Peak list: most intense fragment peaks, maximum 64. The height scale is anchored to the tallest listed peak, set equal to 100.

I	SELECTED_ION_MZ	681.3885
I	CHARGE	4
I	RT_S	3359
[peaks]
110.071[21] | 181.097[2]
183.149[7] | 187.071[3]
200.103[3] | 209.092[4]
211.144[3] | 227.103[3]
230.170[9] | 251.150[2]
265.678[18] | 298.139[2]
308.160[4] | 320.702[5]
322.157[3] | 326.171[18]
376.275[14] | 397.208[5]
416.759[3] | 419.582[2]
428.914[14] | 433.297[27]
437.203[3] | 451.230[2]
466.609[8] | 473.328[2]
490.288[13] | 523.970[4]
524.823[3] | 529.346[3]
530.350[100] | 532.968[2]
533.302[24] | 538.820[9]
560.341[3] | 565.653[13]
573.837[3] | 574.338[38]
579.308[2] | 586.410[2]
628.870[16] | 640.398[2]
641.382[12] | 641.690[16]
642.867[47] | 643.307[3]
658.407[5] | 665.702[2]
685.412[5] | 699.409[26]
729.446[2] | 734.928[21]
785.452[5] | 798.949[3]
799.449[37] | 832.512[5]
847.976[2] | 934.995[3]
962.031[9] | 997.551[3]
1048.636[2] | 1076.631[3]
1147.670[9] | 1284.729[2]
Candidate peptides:
#1 (+229.16)-MK(+229.16)NPFAHLAEPLDAAQPGK(+229.16), probability 99%
Mods: a TMT 6/10/11-plex tag on the N-terminus, a TMT 6/10/11-plex tag on K2 and a TMT 6/10/11-plex tag on K19
Molecular formula: C115[13C]12H203N28[15N]3O32S
Precursor error: +0.2 ppm
Intensity explained: 88%
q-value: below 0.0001
From protein: Cytoplasmic aconitate hydratase (Aco1, P28271)
Measured neutral mass: 2721.525 Da
Ions assigned: y3 (530.350), b7²⁺ (642.867), b6²⁺ (574.338), b10²⁺ (799.449), y2 (433.297), b8²⁺ (699.409), b10³⁺ (533.302), immonium H (110.071), b9²⁺ (734.928), int PLD (326.171), y3²⁺ (265.678), b13³⁺ (641.690), b7³⁺ (428.914), y1 (376.275), b9³⁺ (490.288), b11³⁺ (565.653), y4-NH3 (641.382), b5²⁺ (538.820), intact tag (230.170), b6 (1147.670), b13²⁺ (962.031), b8³⁺ (466.609), int PL-CO (183.149), int PLDA (397.208), y4 (658.407), b3 (832.512), int EP-H2O (209.092), int PL (211.144), b3²⁺ (416.759), b5 (1076.631), int EP (227.103), b14²⁺ (997.551), int AQ (200.103), int DA (187.071), y4-H2O (640.398), y5 (729.446), b11²⁺ (847.976), int HLAE (451.230), a5 (1048.636), int HL (251.150), b7 (1284.729), int AEP (298.139)

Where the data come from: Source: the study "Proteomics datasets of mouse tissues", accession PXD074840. Taxonomy: Mus musculus. Experimental condition: strain: C57BL/6N; sex: male and female mixed in TMT set. Proteins were cut into peptides with trypsin. The peptide ions were fragmented by HCD; the mass spectrometer was Orbitrap Exploris 240.